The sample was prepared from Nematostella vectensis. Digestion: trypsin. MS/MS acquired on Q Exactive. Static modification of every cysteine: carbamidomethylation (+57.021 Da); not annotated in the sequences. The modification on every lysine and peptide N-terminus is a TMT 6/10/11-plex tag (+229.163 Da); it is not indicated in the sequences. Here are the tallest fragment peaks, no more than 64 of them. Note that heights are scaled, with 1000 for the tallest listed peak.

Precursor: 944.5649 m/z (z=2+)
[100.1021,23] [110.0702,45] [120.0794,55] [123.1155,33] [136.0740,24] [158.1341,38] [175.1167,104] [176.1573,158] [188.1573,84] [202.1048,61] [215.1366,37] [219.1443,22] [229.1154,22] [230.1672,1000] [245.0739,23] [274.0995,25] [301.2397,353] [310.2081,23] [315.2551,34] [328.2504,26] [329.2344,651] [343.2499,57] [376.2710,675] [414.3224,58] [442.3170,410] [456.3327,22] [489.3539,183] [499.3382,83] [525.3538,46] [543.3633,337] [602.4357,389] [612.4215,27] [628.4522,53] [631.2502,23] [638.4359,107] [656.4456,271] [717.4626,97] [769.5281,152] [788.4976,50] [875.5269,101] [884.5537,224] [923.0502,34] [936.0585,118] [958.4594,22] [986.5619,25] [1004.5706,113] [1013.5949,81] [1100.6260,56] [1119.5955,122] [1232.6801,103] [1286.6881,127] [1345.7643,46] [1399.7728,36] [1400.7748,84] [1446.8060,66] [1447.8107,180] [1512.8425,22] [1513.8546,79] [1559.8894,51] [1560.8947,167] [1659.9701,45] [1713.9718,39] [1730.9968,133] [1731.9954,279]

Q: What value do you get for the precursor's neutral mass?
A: 1887.115 Da, calculated as (m/z − 1.00728) × 2.

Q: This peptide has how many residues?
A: A total of 13 residues.

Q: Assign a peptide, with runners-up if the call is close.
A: VITLLDESADLIK [confident]

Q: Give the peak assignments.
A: 215.1366 [internal IT]; 229.1154 [internal LD]; 230.1672 [whole tag]; 245.0739 [internal DE]; 274.0995 [internal SAD]; 301.2397 [a1]; 329.2344 [b1]; 376.2710 [y1]; 414.3224 [a2]; 442.3170 [b2]; 489.3539 [y2]; 525.3538 [b3-H2O]; 543.3633 [b3]; 602.4357 [y3]; 628.4522 [a4]; 638.4359 [b4-H2O]; 656.4456 [b4]; 717.4626 [y4]; 769.5281 [b5]; 788.4976 [y5]; 875.5269 [y6]; 884.5537 [b6]; 986.5619 [y7-H2O]; 1004.5706 [y7]; 1013.5949 [b7]; 1100.6260 [b8]; 1119.5955 [y8]; 1232.6801 [y9]; 1286.6881 [b10]; 1345.7643 [y10]; 1399.7728 [b11]; 1446.8060 [y11]; 1512.8425 [b12]; 1559.8894 [y12]

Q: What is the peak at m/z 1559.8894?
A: The ion at m/z 1559.8894 is y12, corresponding to the last 12 residues (ITLLDESADLIK), charge 1+.